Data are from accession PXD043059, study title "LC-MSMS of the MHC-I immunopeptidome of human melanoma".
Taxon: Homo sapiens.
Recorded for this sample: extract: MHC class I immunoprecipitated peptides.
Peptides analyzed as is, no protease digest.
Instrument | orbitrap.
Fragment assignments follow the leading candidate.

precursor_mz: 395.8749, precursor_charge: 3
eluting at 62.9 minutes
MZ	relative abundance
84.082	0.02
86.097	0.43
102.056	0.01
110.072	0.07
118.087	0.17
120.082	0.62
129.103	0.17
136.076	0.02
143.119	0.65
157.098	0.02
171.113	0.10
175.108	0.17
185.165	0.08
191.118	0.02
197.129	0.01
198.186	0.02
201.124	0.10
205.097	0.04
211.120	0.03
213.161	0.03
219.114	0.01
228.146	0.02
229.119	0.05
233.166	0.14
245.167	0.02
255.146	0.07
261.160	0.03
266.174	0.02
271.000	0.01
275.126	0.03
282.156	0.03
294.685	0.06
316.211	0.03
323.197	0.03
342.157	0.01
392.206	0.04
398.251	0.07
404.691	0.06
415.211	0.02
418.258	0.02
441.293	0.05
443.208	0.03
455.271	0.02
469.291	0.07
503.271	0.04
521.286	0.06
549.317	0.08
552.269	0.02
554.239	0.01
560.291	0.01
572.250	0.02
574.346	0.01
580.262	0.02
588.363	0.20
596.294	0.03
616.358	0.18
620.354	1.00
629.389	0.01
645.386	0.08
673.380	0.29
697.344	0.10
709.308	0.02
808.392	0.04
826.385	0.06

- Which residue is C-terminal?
  Valine, V.

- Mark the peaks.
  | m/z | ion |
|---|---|
| 118.087 | y(1) |
| 255.146 | y(2) |
| 392.206 | y(3) |
| 596.294 | y(5) |
| 697.344 | y(6) |
| 826.385 | y(7) |
| 261.160 | b(2) |
| 404.691 | y(7)-H2O++ |
| 233.166 | a(2) |
| 342.157 | int(GFH) |
| 443.208 | int(TGFH) |
| 86.097 | L/I immonium |
| 102.056 | E immonium |
| 110.072 | H immonium |
| 120.082 | F immonium |

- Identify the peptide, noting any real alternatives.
  FLVETGFHHV - high